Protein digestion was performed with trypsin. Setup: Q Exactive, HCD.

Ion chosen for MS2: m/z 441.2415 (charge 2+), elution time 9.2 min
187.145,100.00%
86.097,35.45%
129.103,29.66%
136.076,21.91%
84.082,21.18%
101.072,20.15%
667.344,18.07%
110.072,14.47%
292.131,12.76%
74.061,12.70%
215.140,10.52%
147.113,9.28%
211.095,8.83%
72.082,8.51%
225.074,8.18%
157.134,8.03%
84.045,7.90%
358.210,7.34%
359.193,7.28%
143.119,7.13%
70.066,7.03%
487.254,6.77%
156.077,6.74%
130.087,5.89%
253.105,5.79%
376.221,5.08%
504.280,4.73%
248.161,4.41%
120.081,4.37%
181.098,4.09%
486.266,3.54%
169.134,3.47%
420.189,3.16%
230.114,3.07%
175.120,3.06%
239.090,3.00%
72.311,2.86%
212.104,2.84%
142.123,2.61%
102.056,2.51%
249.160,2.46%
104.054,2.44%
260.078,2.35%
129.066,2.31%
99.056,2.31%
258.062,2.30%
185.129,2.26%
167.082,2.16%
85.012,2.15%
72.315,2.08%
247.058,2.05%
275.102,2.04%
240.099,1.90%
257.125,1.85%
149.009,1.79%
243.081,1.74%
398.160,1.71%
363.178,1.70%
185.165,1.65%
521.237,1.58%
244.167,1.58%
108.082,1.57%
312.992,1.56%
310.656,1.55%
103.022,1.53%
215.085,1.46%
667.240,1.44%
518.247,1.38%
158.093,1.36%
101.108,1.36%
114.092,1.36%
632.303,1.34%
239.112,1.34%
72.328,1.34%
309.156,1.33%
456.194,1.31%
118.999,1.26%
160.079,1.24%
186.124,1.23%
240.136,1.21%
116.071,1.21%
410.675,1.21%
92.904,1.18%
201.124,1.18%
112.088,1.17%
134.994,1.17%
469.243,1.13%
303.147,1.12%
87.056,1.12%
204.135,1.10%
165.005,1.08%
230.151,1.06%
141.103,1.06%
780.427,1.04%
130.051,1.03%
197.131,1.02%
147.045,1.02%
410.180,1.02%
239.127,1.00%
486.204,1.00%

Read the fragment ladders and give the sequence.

Converting the precursor at m/z 441.2415 (2+) to neutral mass gives 880.468 Da.

From the C-terminus, the y series, with water plus one proton (19.018) as its origin:
y1 147.113: +128.095 = K
y2 248.161: +101.048 = T
y3 376.221: +128.060 = Q
y4 504.280: +128.059 = Q
y5 667.344: +163.064 = Y
y6 780.427: +113.083 = L/I
The last y ion falls 101.05 short of MH+, which corresponds to T

The spectrum is assigned to TLYQQTK, calculated mass 880.465 Da. The steps do not tell L from I, so the letters chosen there are not shown by the ladders.

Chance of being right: 99%
Ion assignments: 74.061 a1 | 84.045 imm. Q-NH3 | 84.082 imm. K-NH3 | 86.097 imm. L/I | 101.072 imm. Q | 101.108 imm. K | 129.103 y1-H2O | 130.087 y1-NH3 | 136.076 imm. Y | 147.113 y1 | 187.145 a2 | 197.131 b2-H2O | 212.104 int QT-H2O | 215.140 b2 | 230.114 int QT | 230.151 y2-H2O | 248.161 y2 | 257.125 int QQ | 292.131 int YQ | 358.210 y3-H2O | 359.193 y3-NH3 | 376.221 y3 | 420.189 int YQQ | 486.266 y4-H2O | 487.254 y4-NH3 | 504.280 y4 | 521.237 int YQQT | 667.344 y5 | 780.427 y6